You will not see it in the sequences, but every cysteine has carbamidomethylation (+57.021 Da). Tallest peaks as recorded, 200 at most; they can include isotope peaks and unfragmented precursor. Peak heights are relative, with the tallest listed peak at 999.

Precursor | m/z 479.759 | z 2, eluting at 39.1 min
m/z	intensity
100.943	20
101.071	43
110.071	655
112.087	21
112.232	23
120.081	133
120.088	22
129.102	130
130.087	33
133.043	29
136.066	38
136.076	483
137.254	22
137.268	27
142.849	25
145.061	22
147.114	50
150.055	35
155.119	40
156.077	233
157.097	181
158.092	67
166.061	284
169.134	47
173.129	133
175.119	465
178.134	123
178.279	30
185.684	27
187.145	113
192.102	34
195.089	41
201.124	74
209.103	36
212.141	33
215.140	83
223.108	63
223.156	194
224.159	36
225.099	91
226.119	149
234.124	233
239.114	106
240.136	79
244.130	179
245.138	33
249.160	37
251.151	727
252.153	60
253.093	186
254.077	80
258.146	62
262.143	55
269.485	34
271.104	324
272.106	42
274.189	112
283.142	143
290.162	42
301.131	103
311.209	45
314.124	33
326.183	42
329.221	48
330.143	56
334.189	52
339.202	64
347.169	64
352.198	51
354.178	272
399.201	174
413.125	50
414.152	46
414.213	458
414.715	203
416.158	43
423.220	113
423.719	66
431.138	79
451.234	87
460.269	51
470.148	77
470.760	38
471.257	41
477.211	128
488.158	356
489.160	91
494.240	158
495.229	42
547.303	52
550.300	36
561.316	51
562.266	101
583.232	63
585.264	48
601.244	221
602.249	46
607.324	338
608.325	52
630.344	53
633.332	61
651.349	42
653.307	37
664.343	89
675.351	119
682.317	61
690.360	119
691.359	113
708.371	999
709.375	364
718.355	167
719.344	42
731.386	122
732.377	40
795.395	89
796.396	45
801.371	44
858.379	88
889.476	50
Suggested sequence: LHTLFGDR
Chance of being right: 99%
Matched intensity: 42%
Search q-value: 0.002
Measured neutral mass: 957.503 Da
Residues whose order the peaks leave open: G6-D7
Ions assigned:
ion	m/z
y6	708.37
b2	251.15
imm H	110.07
y1	175.12
y7-H2O^2+	414.21
y6 isotope	709.38
y5	607.32
y7-H2O^2+ isotope	414.72
a2	223.16
y4	494.24
imm F	120.08
y4-NH3	477.21
y6-H2O	690.36
y7^2+	423.22
y4-NH3^2+	239.11
y1-NH3	158.09
y7^2+ isotope	423.72
y3	347.17
b2 isotope	252.15
y3-NH3	330.14
b3-H2O	334.19
y5 isotope	608.33
b3	352.20
b6-H2O^2+	326.18
p-H2O^2+ isotope	471.26
p-H2O^2+	470.76
a2 isotope	224.16
imm R-NH3	112.09

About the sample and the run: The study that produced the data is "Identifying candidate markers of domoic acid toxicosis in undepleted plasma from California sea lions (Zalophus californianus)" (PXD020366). The sample is from Zalophus californianus. Sample details: material: plasma, undepleted. Protease used: trypsin. Run on Orbitrap Fusion Lumos.